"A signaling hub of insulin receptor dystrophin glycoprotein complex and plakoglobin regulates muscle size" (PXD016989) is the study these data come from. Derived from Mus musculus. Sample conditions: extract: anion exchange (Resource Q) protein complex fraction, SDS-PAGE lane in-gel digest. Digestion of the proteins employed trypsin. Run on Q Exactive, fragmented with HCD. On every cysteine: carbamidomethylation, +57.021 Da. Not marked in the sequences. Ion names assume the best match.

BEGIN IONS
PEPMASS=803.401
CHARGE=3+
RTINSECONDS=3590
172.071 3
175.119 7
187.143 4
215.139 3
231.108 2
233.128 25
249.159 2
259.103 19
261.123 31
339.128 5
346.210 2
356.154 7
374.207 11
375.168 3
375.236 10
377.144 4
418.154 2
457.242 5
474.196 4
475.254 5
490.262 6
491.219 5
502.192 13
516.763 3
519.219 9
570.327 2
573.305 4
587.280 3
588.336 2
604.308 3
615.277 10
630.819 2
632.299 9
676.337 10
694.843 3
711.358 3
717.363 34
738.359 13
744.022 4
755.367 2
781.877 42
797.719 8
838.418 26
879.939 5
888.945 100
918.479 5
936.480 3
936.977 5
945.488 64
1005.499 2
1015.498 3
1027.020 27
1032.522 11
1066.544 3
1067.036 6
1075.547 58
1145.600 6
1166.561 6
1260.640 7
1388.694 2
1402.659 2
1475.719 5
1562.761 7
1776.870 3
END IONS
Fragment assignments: 888.945 = y15++, 945.488 = y16++, 1075.547 = y18++, 781.877 = y13++, 717.363 = y18+++, 261.123 = int PY, 1027.020 = y17++, 838.418 = y14++, 233.128 = int PY-CO, 259.103 = b3, 502.192 = b5-NH3, 738.359 = y12++, 374.207 = int PYI, 1032.522 = y8, 375.236 = y3, 615.277 = b6-NH3, 676.337 = y5, 519.219 = b5, 632.299 = b6, 797.719 = parent-NH3+++, 1562.761 = y13, 1260.640 = y10, 175.119 = y1, 356.154 = b4, 1145.600 = y9, 1067.036 = y18-NH3++, 490.262 = y4, 475.254 = int PYIT, 936.977 = y16-NH3++, 918.479 = y7, 879.939 = y15-H2O++, 1475.719 = y12, 339.128 = b4-NH3, 573.305 = y9++, 187.143 = int IT-CO, 375.168 = int NPY, 215.139 = int IT, 936.480 = y16-H2O++, 694.843 = y11++, 1015.498 = y8-NH3, 1066.544 = y18-H2O++, 1776.870 = y15, 516.763 = y8++, 172.071 = int GN, 604.308 = a6, 1388.694 = y11, 588.336 = int PYITL, 418.154 = int SSQD, 231.108 = a3, 630.819 = y10++
Candidates, best first:
  SGNPYITLSSQDINNKWDTVR (very strong, 99%)
Calculated monoisotopic mass: 2407.1768 Da
Intensity explained: 94%
Bonds covered: 16 of 20
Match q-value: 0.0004
Organism: Mus musculus
Neutral mass: 2407.181 Da
Order not fixed by the main ion series: S1-N3, N15-K16, T19-V20